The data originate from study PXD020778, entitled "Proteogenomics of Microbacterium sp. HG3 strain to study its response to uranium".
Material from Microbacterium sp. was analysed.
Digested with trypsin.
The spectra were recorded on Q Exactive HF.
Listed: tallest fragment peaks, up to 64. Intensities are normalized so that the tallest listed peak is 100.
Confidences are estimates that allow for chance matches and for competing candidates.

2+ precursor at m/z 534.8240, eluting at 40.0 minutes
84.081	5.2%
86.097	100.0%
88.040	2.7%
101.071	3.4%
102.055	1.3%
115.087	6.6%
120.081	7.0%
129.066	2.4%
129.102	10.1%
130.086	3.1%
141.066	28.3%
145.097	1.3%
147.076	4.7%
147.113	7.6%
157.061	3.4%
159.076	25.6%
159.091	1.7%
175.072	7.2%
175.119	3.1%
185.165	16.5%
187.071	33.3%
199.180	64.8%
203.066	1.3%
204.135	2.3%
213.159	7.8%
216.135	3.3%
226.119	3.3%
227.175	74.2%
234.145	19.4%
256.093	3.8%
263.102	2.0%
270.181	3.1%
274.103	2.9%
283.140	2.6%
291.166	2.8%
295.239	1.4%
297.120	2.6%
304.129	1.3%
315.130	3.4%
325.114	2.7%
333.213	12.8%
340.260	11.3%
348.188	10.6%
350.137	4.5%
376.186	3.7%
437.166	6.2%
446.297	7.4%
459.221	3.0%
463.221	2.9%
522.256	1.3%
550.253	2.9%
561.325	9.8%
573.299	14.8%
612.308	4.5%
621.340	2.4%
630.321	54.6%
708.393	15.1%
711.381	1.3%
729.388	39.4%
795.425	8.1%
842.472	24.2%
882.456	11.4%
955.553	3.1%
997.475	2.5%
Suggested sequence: LLIVGPQGSGK
Estimated probability: 99%
Modifications: none
Calculated monoisotopic mass: 1067.6339 Da
Precursor mass error: -0.4 ppm
Backbone bonds with an ion: 9 of 10
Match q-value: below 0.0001
Neutral mass: 1067.633 Da
Peak identities: y1 = 147.11; y2 = 204.14; y3 = 291.17; y4 = 348.19; y6 = 573.30; y7 = 630.32; y8 = 729.39; y9 = 842.47; y10 = 955.55; b2 = 227.18; b3 = 340.26; y1-H2O = 129.10; y1-NH3 = 130.09; y5-NH3 = 459.22; y7-H2O = 612.31; y8-H2O = 711.38; a2 = 199.18; int IV-CO = 185.17; int IV = 213.16; int PQ = 226.12; int IVG = 270.18; int GPQ = 283.14; K-NH3 immonium = 84.08; L/I immonium = 86.10; Q immonium = 101.07
Probably mixed in: ADSSFDIVSK (2+), giving b2 = 187.07; y2 = 234.15; b3 = 274.10; y3 = 333.21; y4 = 446.30; y5 = 561.33; y6 = 708.39; y7 = 795.43; y8 = 882.46